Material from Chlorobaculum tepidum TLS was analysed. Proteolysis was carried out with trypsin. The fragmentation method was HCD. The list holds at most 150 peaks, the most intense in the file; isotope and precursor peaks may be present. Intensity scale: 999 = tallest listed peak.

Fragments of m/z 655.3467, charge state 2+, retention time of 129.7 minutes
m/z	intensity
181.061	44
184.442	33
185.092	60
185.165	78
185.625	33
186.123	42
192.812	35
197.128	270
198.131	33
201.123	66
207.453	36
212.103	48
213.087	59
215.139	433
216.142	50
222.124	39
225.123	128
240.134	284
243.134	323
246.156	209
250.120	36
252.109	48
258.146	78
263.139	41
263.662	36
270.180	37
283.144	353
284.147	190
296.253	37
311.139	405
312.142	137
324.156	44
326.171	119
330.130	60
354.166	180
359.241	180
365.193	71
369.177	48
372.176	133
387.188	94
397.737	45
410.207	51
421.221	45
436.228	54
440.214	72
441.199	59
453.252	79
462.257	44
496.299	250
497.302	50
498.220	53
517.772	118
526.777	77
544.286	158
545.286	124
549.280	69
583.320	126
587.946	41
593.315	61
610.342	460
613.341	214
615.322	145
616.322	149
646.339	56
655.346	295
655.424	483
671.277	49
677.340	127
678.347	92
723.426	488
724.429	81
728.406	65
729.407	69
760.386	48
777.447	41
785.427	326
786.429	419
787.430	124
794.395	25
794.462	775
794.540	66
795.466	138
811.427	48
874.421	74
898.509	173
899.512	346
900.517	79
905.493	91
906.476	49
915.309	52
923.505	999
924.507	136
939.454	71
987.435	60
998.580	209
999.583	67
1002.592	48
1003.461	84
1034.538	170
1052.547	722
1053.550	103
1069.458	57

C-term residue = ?
Residue: arginine (R).

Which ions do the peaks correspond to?
246.156 -> y2 +AR, 359.241 -> y3 +I, 496.299 -> y4 +H, 610.342 -> y5 +N, 723.426 -> y6 +L, 794.462 -> y7 +A, 397.737 -> y7^2, 923.505 -> y8 +E, 462.257 -> y8^2, 1052.547 -> y9 +E, 526.777 -> y9^2, 583.320 -> y10^2 +L, 258.146 -> b3 +GSL, 387.188 -> b4 +E, 593.315 -> y5-17, 905.493 -> y8-18, 906.476 -> y8-17, 453.252 -> y8-18^2, 1034.538 -> y9-18, 517.772 -> y9-18^2, 240.134 -> b3-18, 369.177 -> b4-18, 498.220 -> b5-18, 646.339 -> precursor-18^2, 655.346 -> precursor^2, 201.123 -> SL internal, 215.139 -> LE-28 internal, 225.123 -> LE-18 internal, 243.134 -> LE internal, 252.109 -> NH internal, 330.130 -> EEA internal, 354.166 -> LEE-18 internal, 365.193 -> LNH internal, 372.176 -> LEE internal, 436.228 -> ALNH internal, 216.142 -> LE-28 internal 13C, 497.302 -> y4 13C, 724.429 -> y6 13C, 795.466 -> y7 13C, 924.507 -> y8 13C, 1053.550 -> y9 13C

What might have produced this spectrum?
GSLEEALNHIAR
Assignment confidence: 0.99

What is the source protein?
Gamma-glutamyl phosphate reductase (proA, Q8KCE9), residues 326 to 337.

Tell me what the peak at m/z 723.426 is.
Ion y6 is the peak at m/z 723.426: the last 6 residues (LNHIAR), charge 1+.

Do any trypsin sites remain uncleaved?
None present.